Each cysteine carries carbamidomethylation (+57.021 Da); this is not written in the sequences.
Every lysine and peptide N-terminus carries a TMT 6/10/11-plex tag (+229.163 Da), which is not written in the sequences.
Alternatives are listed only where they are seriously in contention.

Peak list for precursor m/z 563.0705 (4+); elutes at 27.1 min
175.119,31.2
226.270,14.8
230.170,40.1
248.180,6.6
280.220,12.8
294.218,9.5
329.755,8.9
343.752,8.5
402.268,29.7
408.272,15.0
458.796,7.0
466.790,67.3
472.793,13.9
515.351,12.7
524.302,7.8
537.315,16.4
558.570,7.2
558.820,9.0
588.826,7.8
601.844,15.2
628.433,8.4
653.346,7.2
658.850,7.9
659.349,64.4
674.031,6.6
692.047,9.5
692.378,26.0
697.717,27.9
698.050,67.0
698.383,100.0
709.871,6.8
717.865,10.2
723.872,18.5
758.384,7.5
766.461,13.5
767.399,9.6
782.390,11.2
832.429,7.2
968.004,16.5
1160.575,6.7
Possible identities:
1) KVEEEEDESALKR (secure, 99%)
Modifications: only the fixed ones; Error: +0.4 ppm; Explained intensity: 57%; Cleavages seen: 9 of 12; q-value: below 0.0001; Protein's organism: Homo sapiens
Fragment matches:
- 466.79: y6^2+
- 659.35: b7^2+
- 230.17: cleaved tag
- 175.12: y1
- 402.27: y5^2+
- 692.38: b12^3+
- 723.87: b8^2+
- 537.32: b5^2+
- 601.84: b6^2+
- 408.27: b3^2+
- 472.79: b4^2+
- 515.35: y2-17
- 782.39: y11^2+
- 717.87: y10^2+
- 294.22: b1^2+
- 558.82: precursor-17^4+
- 343.75: b2^2+
- 628.43: y3-17
- 524.30: y7^2+
- 588.83: y8^2+
- 758.38: b9-18^2+
- 558.57: precursor-18^4+
- 653.35: y9^2+

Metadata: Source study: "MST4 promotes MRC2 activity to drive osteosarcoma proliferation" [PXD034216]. The sample material stems from Homo sapiens. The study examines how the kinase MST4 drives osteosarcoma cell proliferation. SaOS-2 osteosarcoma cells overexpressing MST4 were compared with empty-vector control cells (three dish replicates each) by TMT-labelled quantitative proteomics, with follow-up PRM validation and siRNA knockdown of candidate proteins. Conditions of this sample: strain: SaOS-2; material: osteosarcoma cells; tmt mix: MST4 overexpression and empty vector control, three replicates each. Peptides were produced with trypsin as the protease. Instrument: Orbitrap Fusion; fragmentation: HCD.